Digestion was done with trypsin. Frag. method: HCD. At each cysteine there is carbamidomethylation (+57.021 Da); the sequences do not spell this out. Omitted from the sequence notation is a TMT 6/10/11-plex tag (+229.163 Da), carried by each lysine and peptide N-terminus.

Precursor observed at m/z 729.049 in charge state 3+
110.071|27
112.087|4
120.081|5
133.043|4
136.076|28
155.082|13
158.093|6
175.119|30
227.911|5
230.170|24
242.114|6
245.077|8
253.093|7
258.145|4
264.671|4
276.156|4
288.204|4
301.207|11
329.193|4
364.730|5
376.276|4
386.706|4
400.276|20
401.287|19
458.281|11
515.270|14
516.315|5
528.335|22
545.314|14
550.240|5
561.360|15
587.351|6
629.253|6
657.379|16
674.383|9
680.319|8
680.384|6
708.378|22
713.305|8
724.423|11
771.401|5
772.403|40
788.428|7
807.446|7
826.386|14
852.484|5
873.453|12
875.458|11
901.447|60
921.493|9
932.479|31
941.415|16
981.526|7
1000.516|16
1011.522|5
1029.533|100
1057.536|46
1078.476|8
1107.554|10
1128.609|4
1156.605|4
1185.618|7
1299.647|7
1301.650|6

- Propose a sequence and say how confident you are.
  AVQEDEVGVPGSNSADLLR
Certainty: 0.99
Could also be: none

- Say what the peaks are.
  1029.533 = y10, 901.447 = b6, 1057.536 = b8, 772.403 = b5, 932.479 = y9, 175.119 = y1, 230.170 = intact tag, 528.335 = b3, 400.276 = b2, 401.287 = y3, 1000.516 = b7, 657.379 = b4, 515.270 = y10(2+), 155.082 = internal PG, 873.453 = a6, 301.207 = b1, 875.458 = y8, 674.383 = y6, 245.077 = internal ED, 1185.618 = y12, 788.428 = y7, 158.093 = y1-17, 242.114 = internal PGS, 587.351 = y5, 1011.522 = y10-18, 516.315 = y4, 771.401 = y7-17, 288.204 = y2, 1128.609 = y11, 1156.605 = b9, 112.087 = imm(R-17)

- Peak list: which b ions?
  b1, b2, b3, b4, b5, b6, b7, b8 and b9.

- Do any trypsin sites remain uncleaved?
  Zero.